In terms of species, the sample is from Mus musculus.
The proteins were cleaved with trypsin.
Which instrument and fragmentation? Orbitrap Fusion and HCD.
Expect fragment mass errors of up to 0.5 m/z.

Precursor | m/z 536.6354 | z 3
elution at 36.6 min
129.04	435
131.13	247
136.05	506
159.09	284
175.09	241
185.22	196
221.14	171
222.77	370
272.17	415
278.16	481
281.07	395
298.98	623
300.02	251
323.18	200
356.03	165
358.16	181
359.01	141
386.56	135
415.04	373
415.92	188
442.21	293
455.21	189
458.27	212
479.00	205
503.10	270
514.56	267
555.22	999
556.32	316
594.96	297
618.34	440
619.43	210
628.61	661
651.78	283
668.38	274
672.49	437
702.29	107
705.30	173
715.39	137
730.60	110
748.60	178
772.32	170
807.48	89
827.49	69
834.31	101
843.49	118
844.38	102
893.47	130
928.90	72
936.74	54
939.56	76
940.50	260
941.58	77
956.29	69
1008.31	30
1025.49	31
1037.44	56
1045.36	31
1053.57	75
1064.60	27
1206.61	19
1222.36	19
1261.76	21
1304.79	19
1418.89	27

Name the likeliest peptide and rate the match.
NKIVYPPQLPGEPR - 98%

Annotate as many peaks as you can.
[(175.09, "y1"), (272.17, "y2"), (458.27, "y4"), (555.22, "y5"), (278.16, "y5^2"), (668.38, "y6"), (893.47, "y8"), (455.21, "b4"), (618.34, "b5"), (715.39, "b6"), (358.16, "b6^2"), (940.50, "b8"), (1053.57, "b9"), (136.05, "Y immonium"), (556.32, "y5 isotope"), (619.43, "b5 isotope"), (941.58, "b8 isotope")]

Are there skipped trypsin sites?
Count: 1. Location: after K2.

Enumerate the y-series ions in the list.
y1, y2, y4, y5, y6 and y8.

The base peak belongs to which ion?
The annotation at m/z 555.22 is y5, which stands for the last 5 residues (PGEPR), charge 1+.